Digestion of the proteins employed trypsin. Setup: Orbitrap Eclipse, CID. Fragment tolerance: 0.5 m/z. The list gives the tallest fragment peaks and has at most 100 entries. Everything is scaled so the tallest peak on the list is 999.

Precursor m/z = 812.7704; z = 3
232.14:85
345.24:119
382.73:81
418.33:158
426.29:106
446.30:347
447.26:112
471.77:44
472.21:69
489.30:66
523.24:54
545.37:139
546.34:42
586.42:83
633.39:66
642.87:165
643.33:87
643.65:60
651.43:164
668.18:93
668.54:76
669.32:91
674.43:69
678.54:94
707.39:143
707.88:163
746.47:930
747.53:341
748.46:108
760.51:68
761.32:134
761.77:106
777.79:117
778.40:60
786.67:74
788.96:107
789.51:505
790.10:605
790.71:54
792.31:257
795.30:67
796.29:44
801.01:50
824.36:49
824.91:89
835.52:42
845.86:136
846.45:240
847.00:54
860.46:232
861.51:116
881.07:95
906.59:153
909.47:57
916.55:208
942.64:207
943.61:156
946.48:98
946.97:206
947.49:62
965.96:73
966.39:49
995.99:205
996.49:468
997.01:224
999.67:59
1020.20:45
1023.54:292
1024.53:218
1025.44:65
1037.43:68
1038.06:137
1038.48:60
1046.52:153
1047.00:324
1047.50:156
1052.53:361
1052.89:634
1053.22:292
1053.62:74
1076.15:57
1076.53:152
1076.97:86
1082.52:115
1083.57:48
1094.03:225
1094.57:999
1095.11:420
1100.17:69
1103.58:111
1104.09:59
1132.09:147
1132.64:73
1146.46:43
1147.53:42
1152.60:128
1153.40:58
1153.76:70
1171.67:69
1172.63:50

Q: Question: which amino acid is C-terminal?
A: The residue is arginine (R).

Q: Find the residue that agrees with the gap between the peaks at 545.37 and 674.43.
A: A residue mass of 129.04, that of glutamate (E), matches the observed gap of 129.06.

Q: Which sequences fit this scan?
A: [+304.2071]-LASGLPVGGDLEYADEVTLGR
Est. probability: 99%

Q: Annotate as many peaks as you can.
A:
232.14,y2 +GR
345.24,y3 +L
446.30,y4 +T
545.37,y5 +V
674.43,y6 +E
789.51,y7 +D
860.46,y8 +A
1023.54,y9 +Y
1152.60,y10 +E
845.86,y16(2+)
418.33,b1 +[+304.2071]-L
489.30,b2 +A
746.47,b5 +SGL
942.64,b7 +PV
999.67,b8 +G
1171.67,b10 +GD
586.42,b10(2+)
642.87,b11(2+) +L
707.88,b12(2+) +E
946.97,b16(2+)
996.49,b17(2+) +V
1047.00,b18(2+) +T
1103.58,b19(2+) +L
1132.09,b20(2+) +G
447.26,y4+i
546.34,y5+i
747.53,b5+i
861.51,y8+i
943.61,b7+i
1024.53,y9+i
1172.63,b10+i

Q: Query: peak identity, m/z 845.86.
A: Ion y16(2+) is the peak at m/z 845.86: the last 16 residues (PVGGDLEYADEVTLGR), charge 2+.